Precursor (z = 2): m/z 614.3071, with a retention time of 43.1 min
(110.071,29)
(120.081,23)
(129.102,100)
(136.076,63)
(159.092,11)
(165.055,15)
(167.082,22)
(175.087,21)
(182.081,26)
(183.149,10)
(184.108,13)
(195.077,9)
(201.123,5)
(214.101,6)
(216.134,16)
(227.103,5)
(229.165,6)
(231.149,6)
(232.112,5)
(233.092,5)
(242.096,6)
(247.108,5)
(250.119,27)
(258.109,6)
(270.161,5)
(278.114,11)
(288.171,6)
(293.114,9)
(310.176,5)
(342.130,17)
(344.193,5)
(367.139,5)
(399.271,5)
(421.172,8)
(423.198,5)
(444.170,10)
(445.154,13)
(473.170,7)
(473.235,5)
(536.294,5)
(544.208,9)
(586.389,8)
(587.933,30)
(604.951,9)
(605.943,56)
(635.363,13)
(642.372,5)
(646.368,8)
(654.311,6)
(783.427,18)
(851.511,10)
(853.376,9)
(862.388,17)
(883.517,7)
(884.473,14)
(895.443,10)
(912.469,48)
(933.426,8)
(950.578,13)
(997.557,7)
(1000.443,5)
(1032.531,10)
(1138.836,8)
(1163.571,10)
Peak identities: 182.081 is y1, 310.176 is y2, 853.376 is y7, 1000.443 is y8, 120.081 is immonium F, 136.076 is immonium Y
Top hit: KVFPEDMAKY
Est. probability: 0.90
Molecular formula: C57H86N12O16S
Precursor mass error: -0.7 ppm
Intensity explained: 15%
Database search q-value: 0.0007
Organism: Homo sapiens
Precursor neutral mass: 1226.600 Da
Residues the ladder does not order: K1-V2, P4-A8

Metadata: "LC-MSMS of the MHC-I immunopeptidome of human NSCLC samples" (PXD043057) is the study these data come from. Sample origin: Homo sapiens. Sample conditions: material: lung tumor tissue; clinical group: non-small cell lung carcinoma; extract: MHC class I immunoprecipitation (W6/32), eluted peptides. Digestion: none; peptides measured without protease treatment. Instrument = orbitrap.